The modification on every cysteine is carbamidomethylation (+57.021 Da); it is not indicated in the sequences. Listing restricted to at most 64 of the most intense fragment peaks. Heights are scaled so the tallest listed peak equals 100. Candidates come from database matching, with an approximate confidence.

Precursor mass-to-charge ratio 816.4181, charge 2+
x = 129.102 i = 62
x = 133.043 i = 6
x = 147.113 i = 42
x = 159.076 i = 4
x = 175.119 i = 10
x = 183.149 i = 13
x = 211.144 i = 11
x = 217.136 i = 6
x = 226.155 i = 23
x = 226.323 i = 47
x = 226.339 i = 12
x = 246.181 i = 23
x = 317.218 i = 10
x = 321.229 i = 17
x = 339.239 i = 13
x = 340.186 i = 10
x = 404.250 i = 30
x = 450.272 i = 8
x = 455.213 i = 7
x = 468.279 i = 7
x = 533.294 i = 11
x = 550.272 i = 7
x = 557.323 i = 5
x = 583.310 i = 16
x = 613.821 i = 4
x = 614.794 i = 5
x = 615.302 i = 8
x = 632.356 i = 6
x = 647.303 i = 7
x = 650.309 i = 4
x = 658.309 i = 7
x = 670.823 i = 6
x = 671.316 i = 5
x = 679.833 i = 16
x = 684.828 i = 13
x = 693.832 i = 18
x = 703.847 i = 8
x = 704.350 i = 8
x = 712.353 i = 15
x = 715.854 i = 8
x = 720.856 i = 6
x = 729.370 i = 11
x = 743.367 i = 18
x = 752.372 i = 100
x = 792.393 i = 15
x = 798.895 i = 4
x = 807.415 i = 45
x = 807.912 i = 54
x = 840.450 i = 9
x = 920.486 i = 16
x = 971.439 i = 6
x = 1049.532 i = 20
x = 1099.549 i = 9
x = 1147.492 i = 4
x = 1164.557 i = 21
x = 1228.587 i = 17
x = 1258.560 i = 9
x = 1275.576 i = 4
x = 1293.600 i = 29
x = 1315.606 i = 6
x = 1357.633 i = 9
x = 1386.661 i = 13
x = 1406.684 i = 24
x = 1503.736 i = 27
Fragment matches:
147.11 → y1
246.18 → y2
317.22 → y3
404.25 → y4
533.29 → y5
632.36 → y6
792.39 → y7
920.49 → y8
1049.53 → y9
1164.56 → y10
1293.60 → y11
647.30 → y11^2
1406.68 → y12
703.85 → y12^2
1503.74 → y13
752.37 → y13^2
226.16 → b2
339.24 → b3
468.28 → b4
583.31 → b5
712.35 → b6
840.45 → b7
1099.55 → b9
550.27 → b9^2
1228.59 → b10
614.79 → b10^2
658.31 → b11^2
1386.66 → b12
693.83 → b12^2
743.37 → b13^2
129.10 → y1-H2O
321.23 → b3-H2O
450.27 → b4-H2O
684.83 → b12-H2O^2
807.42 → p-H2O^2
807.91 → p-NH3^2
159.08 → int. SA
183.15 → int. PL-CO
211.14 → int. PL
340.19 → int. PLE
455.21 → int. PLED
133.04 → imm C(cam)
704.35 → y12^2+i
Candidates, best first:
- KPLEDEKCVESAVK (prob. 99%)
PTMs: only the fixed ones; Elemental formula: C69H118N18O25S; Monoisotopic mass: 1630.8236 Da; Intensity explained: 81%; Bond coverage: 13 of 13; Protein: Glutathione S-transferase alpha-3 (Gsta3, P04904); Position in protein: 205-218; Protein's organism: Rattus norvegicus

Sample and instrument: Source species: Rattus norvegicus. Sample conditions: strain: Brown Norway; material: visual cortex. Digestion of the proteins employed trypsin. Instrument: Orbitrap Exploris 480.